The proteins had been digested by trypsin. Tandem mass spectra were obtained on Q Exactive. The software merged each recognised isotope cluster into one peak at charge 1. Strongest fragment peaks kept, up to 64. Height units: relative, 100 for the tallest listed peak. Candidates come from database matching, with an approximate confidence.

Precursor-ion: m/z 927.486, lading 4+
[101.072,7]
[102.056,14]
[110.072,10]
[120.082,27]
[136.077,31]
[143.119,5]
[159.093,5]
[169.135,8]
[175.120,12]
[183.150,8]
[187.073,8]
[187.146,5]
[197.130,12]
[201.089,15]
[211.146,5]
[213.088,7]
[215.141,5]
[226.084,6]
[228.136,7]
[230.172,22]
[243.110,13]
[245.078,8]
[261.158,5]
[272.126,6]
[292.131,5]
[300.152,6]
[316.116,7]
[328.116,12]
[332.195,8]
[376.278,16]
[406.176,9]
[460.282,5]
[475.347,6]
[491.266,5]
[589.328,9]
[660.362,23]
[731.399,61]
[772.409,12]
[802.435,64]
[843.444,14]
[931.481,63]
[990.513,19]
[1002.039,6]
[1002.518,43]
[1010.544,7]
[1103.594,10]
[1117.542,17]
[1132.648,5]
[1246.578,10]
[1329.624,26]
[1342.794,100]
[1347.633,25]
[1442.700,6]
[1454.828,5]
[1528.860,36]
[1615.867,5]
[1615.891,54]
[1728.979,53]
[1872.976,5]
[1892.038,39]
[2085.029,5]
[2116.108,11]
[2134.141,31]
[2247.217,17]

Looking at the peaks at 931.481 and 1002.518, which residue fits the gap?
The spacing comes out at 71.037. That corresponds to alanine (A), residue mass 71.037.

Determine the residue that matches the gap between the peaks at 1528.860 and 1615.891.
It works out to 87.031, which fits serine (S) (residue mass 87.032).

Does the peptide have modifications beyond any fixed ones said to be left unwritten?
Modified: yes (a TMT 6/10/11-plex tag on the N-terminus and a TMT 6/10/11-plex tag on K28).

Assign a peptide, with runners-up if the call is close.
[TMT6plex]-MVEAAAEADETLLNQYLSGEPLTEEQIK[TMT6plex]R
Probability correct: 0.99

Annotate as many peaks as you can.
175.120 -> y1, 1132.648 -> y7, 1342.794 -> y9, 1528.860 -> y11, 1615.891 -> y12, 1728.979 -> y13, 1892.038 -> y14, 1010.544 -> y15++, 2134.141 -> y16, 2247.217 -> y17, 460.282 -> b2, 589.328 -> b3, 660.362 -> b4, 731.399 -> b5, 802.435 -> b6, 931.481 -> b7, 1002.518 -> b8, 1117.542 -> b9, 1246.578 -> b10, 1347.633 -> b11, 1002.039 -> y15-NH3++, 1329.624 -> b11-H2O, 1442.700 -> b12-H2O, 183.150 -> internal PL-CO, 187.073 -> internal AD, 187.146 -> internal TL-CO, 197.130 -> internal TL-H2O, 201.089 -> internal EA, 211.146 -> internal PL, 215.141 -> internal TL, 228.136 -> internal LN, 243.110 -> internal NQ, 245.078 -> internal DE, 272.126 -> internal EAA, 292.131 -> internal QY, 316.116 -> internal EAD, 406.176 -> internal NQY, 101.072 -> imm Q, 102.056 -> imm E, 136.077 -> imm Y, 230.172 -> cleaved tag

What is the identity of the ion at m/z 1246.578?
The peak at m/z 1246.578 comes from b10, that is, the first 10 residues (MVEAAAEADE), charge 1+.

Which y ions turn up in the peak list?
y1, y7, y9, y11, y12, y13, y14, y15, y16 and y17.